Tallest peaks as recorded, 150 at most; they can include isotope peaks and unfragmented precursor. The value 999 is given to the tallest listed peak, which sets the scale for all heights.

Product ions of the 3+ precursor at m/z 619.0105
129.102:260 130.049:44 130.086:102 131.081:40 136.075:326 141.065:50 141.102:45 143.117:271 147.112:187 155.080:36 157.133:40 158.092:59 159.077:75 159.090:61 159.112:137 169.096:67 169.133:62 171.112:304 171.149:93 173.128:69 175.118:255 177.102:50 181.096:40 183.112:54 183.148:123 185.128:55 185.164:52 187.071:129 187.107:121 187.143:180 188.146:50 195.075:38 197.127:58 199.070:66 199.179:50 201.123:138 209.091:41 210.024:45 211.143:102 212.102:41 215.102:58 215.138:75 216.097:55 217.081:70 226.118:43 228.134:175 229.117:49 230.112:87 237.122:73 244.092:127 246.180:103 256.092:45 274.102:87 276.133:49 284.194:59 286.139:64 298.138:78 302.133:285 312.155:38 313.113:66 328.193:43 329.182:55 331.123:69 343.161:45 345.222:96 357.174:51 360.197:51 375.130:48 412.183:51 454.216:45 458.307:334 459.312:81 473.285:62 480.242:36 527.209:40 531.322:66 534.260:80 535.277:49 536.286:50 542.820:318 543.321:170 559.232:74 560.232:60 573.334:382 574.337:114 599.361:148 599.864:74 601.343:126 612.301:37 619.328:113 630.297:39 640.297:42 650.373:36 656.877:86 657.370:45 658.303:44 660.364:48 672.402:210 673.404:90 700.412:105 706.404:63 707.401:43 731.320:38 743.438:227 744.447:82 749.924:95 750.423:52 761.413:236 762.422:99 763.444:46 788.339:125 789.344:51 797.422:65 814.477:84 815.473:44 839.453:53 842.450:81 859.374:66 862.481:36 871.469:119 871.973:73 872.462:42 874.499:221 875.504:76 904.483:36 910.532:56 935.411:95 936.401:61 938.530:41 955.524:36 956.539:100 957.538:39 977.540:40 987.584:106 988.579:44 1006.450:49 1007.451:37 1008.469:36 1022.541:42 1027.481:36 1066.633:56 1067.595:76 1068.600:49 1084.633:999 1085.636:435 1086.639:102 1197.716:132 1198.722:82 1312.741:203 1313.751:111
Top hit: LGGESVDLPLLTEREVK
Confidence in the match: near certain, 99%
Mods: none
Calculated mass: 1854.0098 Da
Mass error: -0.1 ppm
Cleavages seen: 15 of 16
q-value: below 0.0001
Organism: Phaeodactylum tricornutum
Residues whose order the peaks leave open: R14-E15
Peaks accounted for: [(129.102, "y1-H2O"), (130.086, "y1-NH3"), (143.117, "a2"), (147.112, "y1"), (171.112, "b2"), (228.134, "b3"), (244.092, "internal GGE"), (246.180, "y2"), (256.092, "internal GES-H2O"), (274.102, "internal GES"), (302.133, "internal SVD"), (329.182, "a4"), (331.123, "internal GGES"), (357.174, "b4"), (531.322, "y4"), (542.820, "y9++"), (543.321, "y9++ M+1"), (599.361, "y10++"), (599.864, "y10++ M+1"), (640.297, "b7-H2O"), (656.877, "y11++"), (658.303, "b7"), (660.364, "y5"), (706.404, "y12++"), (749.924, "y13++"), (750.423, "y13++ M+1"), (761.413, "y6"), (762.422, "y6 M+1"), (871.469, "y16++"), (871.973, "y16++ M+1"), (874.499, "y7"), (875.504, "y7 M+1"), (987.584, "y8"), (988.579, "y8 M+1"), (1067.595, "y9-NH3"), (1068.600, "y9-NH3 M+1"), (1084.633, "y9"), (1085.636, "y9 M+1"), (1086.639, "y9 M+2"), (1197.716, "y10"), (1198.722, "y10 M+1"), (1312.741, "y11"), (1313.751, "y11 M+1")]

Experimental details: This one is from Phaeodactylum tricornutum. Experimental condition: material: cells. Digestion enzyme: trypsin. The peptides were measured on Q Exactive Plus.